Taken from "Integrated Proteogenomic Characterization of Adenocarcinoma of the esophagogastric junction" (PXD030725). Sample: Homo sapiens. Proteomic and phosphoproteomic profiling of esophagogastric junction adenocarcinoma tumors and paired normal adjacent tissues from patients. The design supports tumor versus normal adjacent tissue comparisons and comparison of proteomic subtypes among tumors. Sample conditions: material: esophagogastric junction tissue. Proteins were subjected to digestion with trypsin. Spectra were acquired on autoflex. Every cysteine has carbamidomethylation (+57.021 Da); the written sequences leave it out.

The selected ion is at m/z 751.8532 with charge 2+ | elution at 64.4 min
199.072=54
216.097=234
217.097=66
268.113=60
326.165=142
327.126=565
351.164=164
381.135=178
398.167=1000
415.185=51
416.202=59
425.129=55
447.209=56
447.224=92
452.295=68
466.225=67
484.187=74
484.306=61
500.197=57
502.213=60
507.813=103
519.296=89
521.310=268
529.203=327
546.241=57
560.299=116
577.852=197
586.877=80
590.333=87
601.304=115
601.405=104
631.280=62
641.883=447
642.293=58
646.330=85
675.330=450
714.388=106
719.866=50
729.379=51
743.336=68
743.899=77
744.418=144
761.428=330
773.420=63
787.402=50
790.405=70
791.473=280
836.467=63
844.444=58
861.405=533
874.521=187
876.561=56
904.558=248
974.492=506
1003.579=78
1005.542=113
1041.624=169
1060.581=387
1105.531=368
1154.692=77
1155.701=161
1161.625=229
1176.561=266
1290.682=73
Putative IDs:
- (+26)-DGQAMLWDLNEGK (prob. 85%)
Calculated monoisotopic mass: 1501.6871 Da; Bonds covered: 8 of 12; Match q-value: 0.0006; Source protein: Small ribosomal subunit protein RACK1 (RACK1, P63244); Position in protein: 213-225; Protein's organism: Homo sapiens; Precursor neutral mass: 1501.692 Da; Order not shown by the fragments: D1-G2, N10-K13
Ions assigned:
| m/z | ion |
|---|---|
| 447.224 | y4 |
| 560.299 | y5 |
| 675.330 | y6 |
| 861.405 | y7 |
| 974.492 | y8 |
| 1105.531 | y9 |
| 1176.561 | y10 |
| 199.072 | b2 |
| 327.126 | b3 |
| 398.167 | b4 |
| 529.203 | b5 |
| 642.293 | b6 |
| 381.135 | b4-NH3 |
| 743.336 | parent-NH3++ |